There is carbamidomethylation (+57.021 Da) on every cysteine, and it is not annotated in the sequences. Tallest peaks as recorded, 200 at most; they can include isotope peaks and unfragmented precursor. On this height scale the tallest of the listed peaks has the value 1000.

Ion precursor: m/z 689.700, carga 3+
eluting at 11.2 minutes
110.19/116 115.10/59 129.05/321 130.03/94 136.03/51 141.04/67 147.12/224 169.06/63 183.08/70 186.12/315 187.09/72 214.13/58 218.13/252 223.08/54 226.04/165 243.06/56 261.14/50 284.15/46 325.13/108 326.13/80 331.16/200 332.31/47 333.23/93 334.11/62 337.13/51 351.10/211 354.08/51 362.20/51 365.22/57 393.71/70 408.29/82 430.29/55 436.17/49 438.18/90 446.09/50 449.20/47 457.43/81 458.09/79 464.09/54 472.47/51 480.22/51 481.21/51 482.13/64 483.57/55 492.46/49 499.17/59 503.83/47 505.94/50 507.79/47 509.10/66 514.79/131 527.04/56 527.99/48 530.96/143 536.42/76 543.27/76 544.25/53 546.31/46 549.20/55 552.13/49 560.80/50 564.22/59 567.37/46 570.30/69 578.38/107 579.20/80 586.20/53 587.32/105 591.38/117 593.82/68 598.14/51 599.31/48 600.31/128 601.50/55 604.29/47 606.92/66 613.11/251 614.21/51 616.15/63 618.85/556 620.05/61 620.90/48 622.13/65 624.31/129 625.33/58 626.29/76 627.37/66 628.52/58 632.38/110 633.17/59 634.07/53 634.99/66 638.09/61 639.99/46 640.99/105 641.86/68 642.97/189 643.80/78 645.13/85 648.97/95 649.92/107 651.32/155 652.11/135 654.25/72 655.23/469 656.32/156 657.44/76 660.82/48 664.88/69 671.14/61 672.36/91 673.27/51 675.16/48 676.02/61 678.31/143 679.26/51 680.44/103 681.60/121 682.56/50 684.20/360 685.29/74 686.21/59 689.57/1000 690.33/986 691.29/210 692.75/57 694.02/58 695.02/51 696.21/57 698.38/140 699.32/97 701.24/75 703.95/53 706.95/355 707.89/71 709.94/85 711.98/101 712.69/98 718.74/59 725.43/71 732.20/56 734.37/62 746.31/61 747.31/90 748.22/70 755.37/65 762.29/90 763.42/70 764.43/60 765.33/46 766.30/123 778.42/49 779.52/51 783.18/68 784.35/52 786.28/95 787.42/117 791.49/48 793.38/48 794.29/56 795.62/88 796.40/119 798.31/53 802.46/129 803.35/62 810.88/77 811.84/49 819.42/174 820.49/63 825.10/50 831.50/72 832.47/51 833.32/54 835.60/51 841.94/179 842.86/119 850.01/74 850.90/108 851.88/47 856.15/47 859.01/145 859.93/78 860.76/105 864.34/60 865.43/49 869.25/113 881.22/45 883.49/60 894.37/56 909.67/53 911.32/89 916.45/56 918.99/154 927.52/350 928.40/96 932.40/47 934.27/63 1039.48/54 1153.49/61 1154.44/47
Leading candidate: NVHLNAHQNQQQPQVIAK
Certainty: very high, 99%
Lower-ranked matches: none close
Formula: C88H143N31O27
Theoretical neutral mass: 2066.0770 Da
Matched intensity: 24%
From protein: Protein split ends (spen, Q8SX83)
Location: 3806-3823
Protein's organism: Drosophila melanogaster
Order not shown by the fragments: N1-V2, N5-A6
Labelled peaks: 129.05: y1-H2O; 147.12: y1; 186.12: a2; 214.13: b2; 218.13: y2; 331.16: y3; 351.10: b3; 430.29: y4; 514.79: b9^2; 618.85: y16^3; 642.97: b11^2; 655.23: y6; 656.32: y6 M+1; 706.95: b12^2; 709.94: y12^2; 755.37: b13^2; 786.28: b7; 802.46: y14^2; 819.42: b14^2; 859.01: y15^2; 927.52: y16^2; 1039.48: y9; 1153.49: y10; 1154.44: y10 M+1

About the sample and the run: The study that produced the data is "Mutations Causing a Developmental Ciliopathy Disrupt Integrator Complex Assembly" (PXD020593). Species listed for the study: Drosophila melanogaster and Homo sapiens. The sample: strain: S2. Proteins were digested with trypsin. The experiment used Orbitrap Fusion as its mass spectrometer. MS2 resolution: low (0.5 m/z tolerance).